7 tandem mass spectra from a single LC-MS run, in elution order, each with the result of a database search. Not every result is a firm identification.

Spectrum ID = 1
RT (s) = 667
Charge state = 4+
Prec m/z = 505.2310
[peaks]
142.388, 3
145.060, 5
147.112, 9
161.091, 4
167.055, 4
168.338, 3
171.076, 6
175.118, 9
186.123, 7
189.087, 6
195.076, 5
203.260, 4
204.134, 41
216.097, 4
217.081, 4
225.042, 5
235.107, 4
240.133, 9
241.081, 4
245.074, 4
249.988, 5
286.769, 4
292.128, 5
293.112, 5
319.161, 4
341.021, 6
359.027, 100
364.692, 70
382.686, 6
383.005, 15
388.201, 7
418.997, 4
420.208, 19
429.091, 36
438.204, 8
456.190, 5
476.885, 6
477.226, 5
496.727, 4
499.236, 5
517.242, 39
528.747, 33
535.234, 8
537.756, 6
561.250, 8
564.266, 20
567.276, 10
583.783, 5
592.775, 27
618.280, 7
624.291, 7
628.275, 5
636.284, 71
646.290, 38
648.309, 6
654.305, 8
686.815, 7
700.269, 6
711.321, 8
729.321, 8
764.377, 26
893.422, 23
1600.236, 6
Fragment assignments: 147.112 [y1]; 204.134 [y2]; 319.161 [y3]; 420.208 [y4]; 535.234 [y5]; 636.284 [y6]; 764.377 [y7]; 382.686 [y7 2+]; 893.422 [y8]; 528.747 [y9 2+]; 564.266 [y10 2+]; 592.775 [y11 2+]; 686.815 [y13 2+]; 186.123 [b2]; 388.201 [b4]; 517.242 [b5]; 646.290 [b6]; 618.280 [y6-H2O]; 438.204 [y8-H2O 2+]; 499.236 [b5-H2O]; 628.275 [b6-H2O]; 729.321 [b7-H2O]; 145.060 [SG internal]; 161.091 [TS-CO internal]; 171.076 [TS-H2O internal]; 189.087 [TS internal]; 216.097 [SGA internal]; 217.081 [TD internal]; 235.107 [AY internal]; 292.128 [GAY internal]; 293.112 [YE internal]
Assignment: KGVCEETSGAYEKTDTDGK (confidence 0.99)
Elemental formula: C82H132N22O35S; Calculated monoisotopic mass: 2016.8946 Da

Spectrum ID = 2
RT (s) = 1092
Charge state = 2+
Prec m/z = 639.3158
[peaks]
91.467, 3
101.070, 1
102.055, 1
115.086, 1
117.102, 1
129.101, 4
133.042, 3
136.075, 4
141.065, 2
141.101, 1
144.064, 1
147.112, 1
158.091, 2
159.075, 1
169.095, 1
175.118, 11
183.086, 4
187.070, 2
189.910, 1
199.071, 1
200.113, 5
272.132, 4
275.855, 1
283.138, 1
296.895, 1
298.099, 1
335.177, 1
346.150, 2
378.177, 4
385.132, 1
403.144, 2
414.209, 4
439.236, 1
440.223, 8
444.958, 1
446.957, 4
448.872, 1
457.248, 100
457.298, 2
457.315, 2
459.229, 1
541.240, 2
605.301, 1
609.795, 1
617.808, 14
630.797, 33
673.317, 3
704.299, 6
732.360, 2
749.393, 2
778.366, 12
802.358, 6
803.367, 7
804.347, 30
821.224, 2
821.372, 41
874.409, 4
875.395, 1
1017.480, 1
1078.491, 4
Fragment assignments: 175.118 [y1]; 457.248 [y4]; 673.317 [y6]; 802.358 [y7]; 200.113 [b1]; 605.301 [b4]; 821.372 [b6]; 158.091 [y1-NH3]; 272.132 [y2-NH3]; 439.236 [y4-H2O]; 440.223 [y4-NH3]; 346.150 [b2-NH3]; 459.229 [b3-NH3]; 803.367 [b6-H2O]; 804.347 [b6-NH3]; 335.177 [a2]; 630.797 [p-NH3 2+]; 141.101 [PA-CO internal]; 169.095 [PA internal]; 283.138 [PAN internal]; 102.055 [Imm-E]; 136.075 [Imm-Y]
Assignment: (carb)-RYIETDPANR (confidence 0.90)
Elemental formula: C53H84N18O19; Calculated monoisotopic mass: 1276.6160 Da

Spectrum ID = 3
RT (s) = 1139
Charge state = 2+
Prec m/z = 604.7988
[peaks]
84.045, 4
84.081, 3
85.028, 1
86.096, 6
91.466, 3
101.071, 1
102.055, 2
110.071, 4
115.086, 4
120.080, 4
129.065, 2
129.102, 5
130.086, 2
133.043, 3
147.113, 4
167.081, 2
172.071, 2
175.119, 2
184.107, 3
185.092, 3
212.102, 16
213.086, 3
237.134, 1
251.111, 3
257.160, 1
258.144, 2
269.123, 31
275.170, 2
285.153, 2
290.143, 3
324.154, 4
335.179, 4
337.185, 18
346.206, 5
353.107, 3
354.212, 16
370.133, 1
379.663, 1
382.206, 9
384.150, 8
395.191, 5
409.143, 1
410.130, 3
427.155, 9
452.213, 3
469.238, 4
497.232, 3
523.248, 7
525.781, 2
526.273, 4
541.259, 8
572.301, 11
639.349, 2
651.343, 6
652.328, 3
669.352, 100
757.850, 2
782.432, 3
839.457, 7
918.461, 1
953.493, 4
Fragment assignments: 147.113 [y1]; 275.170 [y2]; 346.206 [y3]; 572.301 [y5]; 669.352 [y6]; 335.179 [y6 2+]; 782.432 [y7]; 839.457 [y8]; 953.493 [y9]; 525.781 [y10 2+]; 370.133 [b3]; 427.155 [b4]; 129.102 [y1-H2O]; 130.086 [y1-NH3]; 257.160 [y2-H2O]; 258.144 [y2-NH3]; 651.343 [y6-H2O]; 652.328 [y6-NH3]; 353.107 [b3-NH3]; 409.143 [b4-H2O]; 410.130 [b4-NH3]; 172.071 [NG internal]; 184.107 [PN-CO internal]; 212.102 [PN internal]; 269.123 [PNG internal]; 285.153 [NGL internal]; 324.154 [PPE internal]; 382.206 [PNGL internal]; 395.191 [PPEA internal]; 523.248 [PPEAQ internal]; 84.045 [Imm-E-H2O]; 84.081 [Imm-K-NH3]; 86.096 [Imm-L/I]; 101.071 [Imm-Q]; 102.055 [Imm-E]
Assignment: (carb)-DPNGLPPEAQK (confidence 0.85)
Elemental formula: C51H81N15O19; Calculated monoisotopic mass: 1207.5833 Da

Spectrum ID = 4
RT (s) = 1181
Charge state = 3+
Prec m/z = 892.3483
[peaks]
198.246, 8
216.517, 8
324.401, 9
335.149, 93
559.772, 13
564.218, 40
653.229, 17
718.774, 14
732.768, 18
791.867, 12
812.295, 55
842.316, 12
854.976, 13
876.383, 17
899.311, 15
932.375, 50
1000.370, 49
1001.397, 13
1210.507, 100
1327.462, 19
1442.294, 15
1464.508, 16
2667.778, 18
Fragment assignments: 335.149 [y2]; 564.218 [y5]; 842.316 [y7]; 1000.370 [y9]; 1210.507 [y11]; 812.295 [b7]; 1327.462 [b11]; 1464.508 [b12]; 732.768 [b12 2+]; 653.229 [PEC(cam)EH internal]
Assignment: IGNDHC(cam)DPEC(cam)EHPLTGYDGGDC(cam)R picked at isotope +1 (confidence 0.90)
Elemental formula: C106H156N34O42S3; Calculated monoisotopic mass: 2673.0278 Da

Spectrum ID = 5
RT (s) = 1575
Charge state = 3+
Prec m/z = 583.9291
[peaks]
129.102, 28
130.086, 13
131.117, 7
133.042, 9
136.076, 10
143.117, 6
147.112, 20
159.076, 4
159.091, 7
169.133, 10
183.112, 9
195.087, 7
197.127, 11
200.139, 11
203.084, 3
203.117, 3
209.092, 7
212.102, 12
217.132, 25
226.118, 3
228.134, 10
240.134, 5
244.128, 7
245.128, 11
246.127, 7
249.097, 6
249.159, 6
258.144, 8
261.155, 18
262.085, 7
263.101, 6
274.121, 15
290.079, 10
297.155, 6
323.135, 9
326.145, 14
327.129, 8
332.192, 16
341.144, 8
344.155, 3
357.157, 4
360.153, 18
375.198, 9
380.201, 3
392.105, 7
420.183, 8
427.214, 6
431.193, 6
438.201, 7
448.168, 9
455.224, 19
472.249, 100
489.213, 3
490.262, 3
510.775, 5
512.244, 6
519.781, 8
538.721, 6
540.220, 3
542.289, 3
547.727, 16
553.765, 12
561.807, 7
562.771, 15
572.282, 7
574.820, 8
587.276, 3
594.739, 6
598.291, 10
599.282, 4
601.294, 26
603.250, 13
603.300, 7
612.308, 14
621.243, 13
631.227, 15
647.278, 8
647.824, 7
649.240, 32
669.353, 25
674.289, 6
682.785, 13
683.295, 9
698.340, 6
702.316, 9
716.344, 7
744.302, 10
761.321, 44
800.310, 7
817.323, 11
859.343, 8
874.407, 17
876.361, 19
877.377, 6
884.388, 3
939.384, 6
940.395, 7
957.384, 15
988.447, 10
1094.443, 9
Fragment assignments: 147.112 [y1]; 261.155 [y2]; 375.198 [y3]; 472.249 [y4]; 601.294 [y5]; 761.321 [y6]; 874.407 [y7]; 988.447 [y8]; 448.168 [b3]; 649.240 [b6]; 876.361 [b8]; 130.086 [y1-NH3]; 244.128 [y2-NH3]; 455.224 [y4-NH3]; 631.227 [b6-H2O]; 859.343 [b8-NH3]; 129.102 [a1]; 621.243 [a6]; 240.134 [SGL-H2O internal]; 258.144 [SGL internal]; 323.135 [EPN-H2O internal]; 326.145 [PNN internal]; 341.144 [EPN internal]; 133.042 [Imm-C(cam)]
Assignment: (carb)-LC(cam)MGSGLNLC(cam)EPNNK (confidence 0.55)

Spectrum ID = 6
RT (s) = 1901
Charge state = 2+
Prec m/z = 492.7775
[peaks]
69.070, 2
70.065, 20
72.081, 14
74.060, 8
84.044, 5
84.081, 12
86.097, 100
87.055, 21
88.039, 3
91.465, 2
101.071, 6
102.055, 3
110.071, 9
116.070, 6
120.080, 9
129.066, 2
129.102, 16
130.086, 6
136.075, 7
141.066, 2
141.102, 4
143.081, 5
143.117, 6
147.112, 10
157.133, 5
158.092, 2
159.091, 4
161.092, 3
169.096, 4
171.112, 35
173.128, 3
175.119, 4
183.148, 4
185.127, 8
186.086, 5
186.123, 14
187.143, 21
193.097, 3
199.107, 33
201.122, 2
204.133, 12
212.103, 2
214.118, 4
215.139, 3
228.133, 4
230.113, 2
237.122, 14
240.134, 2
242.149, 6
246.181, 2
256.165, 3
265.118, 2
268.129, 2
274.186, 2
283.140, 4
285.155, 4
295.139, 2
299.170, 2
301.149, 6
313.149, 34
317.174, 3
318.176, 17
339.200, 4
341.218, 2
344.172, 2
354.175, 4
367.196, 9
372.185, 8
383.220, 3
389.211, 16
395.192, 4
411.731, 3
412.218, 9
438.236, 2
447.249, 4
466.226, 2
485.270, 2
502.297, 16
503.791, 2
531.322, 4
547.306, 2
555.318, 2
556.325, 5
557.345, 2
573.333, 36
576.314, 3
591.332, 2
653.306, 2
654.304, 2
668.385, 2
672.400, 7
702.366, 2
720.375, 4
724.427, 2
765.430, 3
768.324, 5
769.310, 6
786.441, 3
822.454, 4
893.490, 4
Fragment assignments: 147.112 [y1]; 204.133 [y2]; 318.176 [y3]; 389.211 [y4]; 502.297 [y5]; 573.333 [y6]; 672.400 [y7]; 786.441 [y8]; 199.107 [b2]; 313.149 [b3]; 412.218 [b4]; 129.102 [y1-H2O]; 130.086 [y1-NH3]; 186.123 [y2-H2O]; 301.149 [y3-NH3]; 372.185 [y4-NH3]; 485.270 [y5-NH3]; 295.139 [b3-H2O]; 395.192 [b4-NH3]; 466.226 [b5-NH3]; 171.112 [a2]; 285.155 [a3]; 157.133 [AL-CO internal]; 158.092 [AN-CO internal]; 185.127 [AL internal]; 186.086 [AN internal]; 214.118 [NV internal]; 228.133 [IN internal]; 256.165 [ALA internal]; 299.170 [LAN internal]; 72.081 [Imm-V]; 84.081 [Imm-K-NH3]; 86.097 [Imm-L/I]; 87.055 [Imm-N]
Assignment: (fo)-GINVALANGK (confidence 0.85)
Elemental formula: C42H73N13O14; Calculated monoisotopic mass: 983.5400 Da

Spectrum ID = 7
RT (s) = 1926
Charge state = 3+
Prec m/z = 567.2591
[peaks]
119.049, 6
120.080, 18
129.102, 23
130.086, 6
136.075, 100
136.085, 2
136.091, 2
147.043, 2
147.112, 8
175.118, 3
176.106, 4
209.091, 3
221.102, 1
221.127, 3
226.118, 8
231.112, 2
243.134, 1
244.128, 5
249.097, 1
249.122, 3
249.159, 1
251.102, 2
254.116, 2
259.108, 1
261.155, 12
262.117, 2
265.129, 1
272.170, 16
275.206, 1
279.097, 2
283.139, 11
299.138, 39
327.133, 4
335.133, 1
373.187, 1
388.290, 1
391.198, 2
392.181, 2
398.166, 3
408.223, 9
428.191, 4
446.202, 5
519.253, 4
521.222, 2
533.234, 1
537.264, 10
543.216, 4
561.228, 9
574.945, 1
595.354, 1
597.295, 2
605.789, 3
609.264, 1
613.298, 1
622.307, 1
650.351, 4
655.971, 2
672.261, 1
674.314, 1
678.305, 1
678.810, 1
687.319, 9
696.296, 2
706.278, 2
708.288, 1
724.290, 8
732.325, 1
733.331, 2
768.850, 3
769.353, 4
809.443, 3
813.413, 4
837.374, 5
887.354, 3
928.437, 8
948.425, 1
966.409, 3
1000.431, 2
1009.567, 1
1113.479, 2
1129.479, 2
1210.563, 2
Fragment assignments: 147.112 [y1]; 261.155 [y2]; 408.223 [y3]; 537.264 [y4]; 650.351 [y5]; 813.413 [y6]; 928.437 [y7]; 1210.563 [y10]; 605.789 [y10 2+]; 687.319 [y11 2+]; 768.850 [y12 2+]; 327.133 [b2]; 887.354 [b7]; 129.102 [y1-H2O]; 130.086 [y1-NH3]; 244.128 [y2-NH3]; 391.198 [y3-NH3]; 519.253 [y4-H2O]; 678.810 [y11-NH3 2+]; 299.138 [a2]; 243.134 [IE internal]; 251.102 [DY-CO internal]; 262.117 [FN internal]; 279.097 [DY internal]; 283.139 [D(-h2o)GK internal]; 392.181 [DYI internal]; 398.166 [D(-h2o)GKD internal]; 446.202 [YD(-h2o)GK internal]; 521.222 [DYIE internal]; 120.080 [Imm-F]; 136.075 [Imm-Y]; 769.353 [y12 2+ 13C]
Assignment: YYYD(-h2o)GKDYIEFNK (confidence 0.85)
Elemental formula: C82H106N16O24; Calculated monoisotopic mass: 1698.7566 Da

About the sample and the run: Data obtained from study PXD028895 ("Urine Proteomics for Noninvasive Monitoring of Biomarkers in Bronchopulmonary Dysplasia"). The sample under study is from Homo sapiens. Protein digestion was performed with trypsin. Spectra from Q Exactive, fragmentation method HCD.